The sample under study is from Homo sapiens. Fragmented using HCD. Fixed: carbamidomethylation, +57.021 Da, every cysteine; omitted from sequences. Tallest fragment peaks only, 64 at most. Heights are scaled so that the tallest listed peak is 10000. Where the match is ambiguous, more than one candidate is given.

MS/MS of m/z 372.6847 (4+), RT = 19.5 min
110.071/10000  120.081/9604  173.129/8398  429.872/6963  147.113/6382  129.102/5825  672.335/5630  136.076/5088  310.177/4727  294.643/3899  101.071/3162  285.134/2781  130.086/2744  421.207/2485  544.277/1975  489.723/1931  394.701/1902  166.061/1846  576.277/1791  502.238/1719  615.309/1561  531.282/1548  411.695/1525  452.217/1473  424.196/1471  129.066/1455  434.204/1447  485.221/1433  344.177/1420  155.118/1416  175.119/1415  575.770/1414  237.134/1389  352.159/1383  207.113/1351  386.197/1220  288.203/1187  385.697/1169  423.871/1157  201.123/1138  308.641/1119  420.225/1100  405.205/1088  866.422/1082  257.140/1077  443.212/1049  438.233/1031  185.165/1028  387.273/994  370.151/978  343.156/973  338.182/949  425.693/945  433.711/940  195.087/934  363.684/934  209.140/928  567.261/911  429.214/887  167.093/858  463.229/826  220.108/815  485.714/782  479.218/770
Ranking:
#1 TVHFHGHSFQYK 99%
PTMs: none; Elemental formula: C70H94N20O17; Calculated mass: 1486.7106 Da; Error: -0.6 ppm; Cleavages seen: 10 of 11; Source protein: Ceruloplasmin (CP, P00450); Residues: 995-1006; Protein's organism: Homo sapiens; Order not shown by the fragments: T1-V2
Assignments: 101.071 -> Imm-Q, 110.071 -> Imm-H, 120.081 -> Imm-F, 129.102 -> y1-H2O, 130.086 -> y1-NH3, 136.076 -> Imm-Y, 147.113 -> y1, 167.093 -> int. HG-CO, 173.129 -> a2, 195.087 -> int. HG, 201.123 -> b2, 209.140 -> int. VH-CO, 237.134 -> int. VH, 257.140 -> int. HF-CO, 285.134 -> int. HF, 310.177 -> y2, 338.182 -> b3, 405.205 -> y6²⁺, 420.225 -> y3-H2O, 421.207 -> y3-NH3, 429.872 -> y10³⁺, 433.711 -> y7²⁺, 438.233 -> y3, 443.212 -> b8-H2O²⁺, 452.217 -> b8²⁺, 479.218 -> int. HFHG, 502.238 -> y8²⁺, 567.261 -> y9-NH3²⁺, 575.770 -> y9²⁺, 576.277 -> y9²⁺+i, 672.335 -> y5, 866.422 -> y7